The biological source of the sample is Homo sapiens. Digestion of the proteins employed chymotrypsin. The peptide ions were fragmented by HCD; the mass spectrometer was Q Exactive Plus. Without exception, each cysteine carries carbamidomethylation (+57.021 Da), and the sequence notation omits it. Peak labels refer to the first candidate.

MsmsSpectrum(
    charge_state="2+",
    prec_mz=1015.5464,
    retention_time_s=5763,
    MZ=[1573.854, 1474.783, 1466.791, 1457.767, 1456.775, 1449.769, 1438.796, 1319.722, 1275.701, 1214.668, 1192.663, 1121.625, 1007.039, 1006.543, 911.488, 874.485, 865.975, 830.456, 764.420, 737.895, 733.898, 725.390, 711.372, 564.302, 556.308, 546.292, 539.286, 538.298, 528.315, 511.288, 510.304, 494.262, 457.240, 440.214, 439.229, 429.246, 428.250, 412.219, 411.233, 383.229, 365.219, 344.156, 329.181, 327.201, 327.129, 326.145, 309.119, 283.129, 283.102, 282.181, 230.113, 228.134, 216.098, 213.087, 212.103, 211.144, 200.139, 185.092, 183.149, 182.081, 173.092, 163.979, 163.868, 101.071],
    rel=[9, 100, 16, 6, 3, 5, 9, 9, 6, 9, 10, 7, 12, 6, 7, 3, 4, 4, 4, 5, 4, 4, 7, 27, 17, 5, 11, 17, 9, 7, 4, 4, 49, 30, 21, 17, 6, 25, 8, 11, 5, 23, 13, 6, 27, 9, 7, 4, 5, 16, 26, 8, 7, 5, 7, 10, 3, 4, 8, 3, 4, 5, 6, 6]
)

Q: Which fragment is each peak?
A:
| m/z | ion |
|---|---|
| 182.081 | y1 +Y |
| 283.129 | y2 +T |
| 564.302 | y5 +PLA |
| 711.372 | y6 +F |
| 1214.668 | y10 |
| 1474.783 | y12 +PY |
| 737.895 | y12^2 |
| 1573.854 | y13 +V |
| 230.113 | b2 +QT |
| 344.156 | b3 +N |
| 457.240 | b4 +L |
| 556.308 | b5 +V |
| 1319.722 | b11 |
| 1466.791 | b12 +F |
| 733.898 | b12^2 |
| 874.485 | b15^2 +PLA |
| 546.292 | y5-18 |
| 1456.775 | y12-18 |
| 1457.767 | y12-17 |
| 212.103 | b2-18 |
| 213.087 | b2-17 |
| 326.145 | b3-18 |
| 327.129 | b3-17 |
| 439.229 | b4-18 |
| 440.214 | b4-17 |
| 538.298 | b5-18 |
| 539.286 | b5-17 |
| 1449.769 | b12-17 |
| 725.390 | b12-17^2 |
| 830.456 | b14-17^2 |
| 865.975 | b15-17^2 |
| 101.071 | a1 |
| 429.246 | a4 |
| 528.315 | a5 |
| 1438.796 | a12 |
| 1006.543 | p-18^2 |
| 1007.039 | p-17^2 |
| 173.092 | AT internal |
| 183.149 | PL-28 internal |
| 200.139 | NL-28 internal |
| 211.144 | PL internal |
| 216.098 | TN internal |
| 228.134 | NL internal |
| 282.181 | PLA internal |
| 327.201 | NLV internal |
| 329.181 | TNL internal |
| 383.229 | PLAT internal |
| 428.250 | TNLV internal |
| 764.420 | PYPRIH internal |

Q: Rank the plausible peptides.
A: QTNLVPYPRIHFPLATY 0.99

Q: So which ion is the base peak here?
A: It is y12 at m/z 1474.783: the last 12 residues (PYPRIHFPLATY), charge 1+.

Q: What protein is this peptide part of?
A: Tubulin alpha-1A chain (TUBA1A, Q71U36), residues 256 to 272 (shared; other genes: 5).

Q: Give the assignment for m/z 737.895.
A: m/z 737.895: y12^2, the last 12 residues (PYPRIHFPLATY), charge 2+.